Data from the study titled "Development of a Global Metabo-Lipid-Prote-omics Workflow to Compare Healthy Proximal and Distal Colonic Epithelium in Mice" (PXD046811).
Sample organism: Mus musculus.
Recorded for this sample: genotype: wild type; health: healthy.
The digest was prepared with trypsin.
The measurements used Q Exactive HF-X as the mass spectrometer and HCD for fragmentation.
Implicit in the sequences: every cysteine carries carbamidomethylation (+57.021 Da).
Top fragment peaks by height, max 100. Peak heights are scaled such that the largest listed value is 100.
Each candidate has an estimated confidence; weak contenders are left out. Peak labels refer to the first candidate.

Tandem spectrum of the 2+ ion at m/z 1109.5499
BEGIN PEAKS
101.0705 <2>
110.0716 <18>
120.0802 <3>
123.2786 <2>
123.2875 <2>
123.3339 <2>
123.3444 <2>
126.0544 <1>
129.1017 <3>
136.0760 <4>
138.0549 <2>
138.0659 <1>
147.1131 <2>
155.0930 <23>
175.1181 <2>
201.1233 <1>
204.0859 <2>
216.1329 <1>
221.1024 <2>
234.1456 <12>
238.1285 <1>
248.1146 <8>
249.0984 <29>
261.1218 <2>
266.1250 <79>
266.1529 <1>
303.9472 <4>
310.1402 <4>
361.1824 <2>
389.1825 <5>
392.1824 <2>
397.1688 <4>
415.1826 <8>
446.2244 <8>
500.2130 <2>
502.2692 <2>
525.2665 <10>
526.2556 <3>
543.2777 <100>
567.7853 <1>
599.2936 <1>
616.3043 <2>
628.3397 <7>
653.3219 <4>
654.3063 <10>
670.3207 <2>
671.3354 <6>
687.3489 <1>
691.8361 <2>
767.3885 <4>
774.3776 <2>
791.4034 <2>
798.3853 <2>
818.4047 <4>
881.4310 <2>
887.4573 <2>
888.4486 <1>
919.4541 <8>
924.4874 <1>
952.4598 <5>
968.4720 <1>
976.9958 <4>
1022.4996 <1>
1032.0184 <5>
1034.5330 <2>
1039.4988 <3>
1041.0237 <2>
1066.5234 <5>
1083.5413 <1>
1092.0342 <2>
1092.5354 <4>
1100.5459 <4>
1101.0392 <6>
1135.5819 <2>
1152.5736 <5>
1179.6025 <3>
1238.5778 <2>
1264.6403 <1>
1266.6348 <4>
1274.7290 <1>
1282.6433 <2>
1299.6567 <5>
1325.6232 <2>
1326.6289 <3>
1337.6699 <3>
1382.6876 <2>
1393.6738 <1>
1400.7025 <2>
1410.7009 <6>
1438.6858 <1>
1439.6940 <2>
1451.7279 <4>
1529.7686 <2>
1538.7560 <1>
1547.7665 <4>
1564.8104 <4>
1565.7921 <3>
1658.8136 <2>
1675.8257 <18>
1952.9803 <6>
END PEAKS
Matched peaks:
147.1131 y1
234.1456 y2
446.2244 y4
543.2777 y5
671.3354 y6
818.4047 y7
919.4541 y8
1066.5234 y9
1179.6025 y10
1266.6348 y11
1337.6699 y12
1451.7279 y13
1564.8104 y14
1952.9803 y17
976.9958 y17^2+
1041.0237 y18^2+
266.1250 b2
654.3063 b5
767.3885 b6
881.4310 b7
952.4598 b8
1039.4988 b9
1152.5736 b10
1299.6567 b11
1400.7025 b12
1547.7665 b13
774.3776 b13^2+
1675.8257 b14
129.1017 y1-18
216.1329 y2-18
525.2665 y5-18
526.2556 y5-17
653.3219 y6-18
968.4720 y17-17^2+
1032.0184 y18-18^2+
248.1146 b2-18
249.0984 b2-17
567.7853 b10-18^2+
1282.6433 b11-17
1382.6876 b12-18
691.8361 b12-18^2+
1529.7686 b13-18
1658.8136 b14-17
238.1285 a2
1100.5459 parent-18^2+
1101.0392 parent-17^2+
201.1233 int SL
261.1218 int PY
310.1402 int PPD
389.1825 int QPY
502.2692 int PYQL
687.3489 int PYQLNA
101.0705 immonium Q
110.0716 immonium H
120.0802 immonium F
136.0760 immonium Y
Hits: {"HQPYQLNASLFTFQPPDSK": "99%"}
Modifications: none
Monoisotopic mass: 2217.0855 Da
Error: -0.1 ppm
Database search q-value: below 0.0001
Protein match: Synaptopodin-2 (Synpo2, Q91YE8)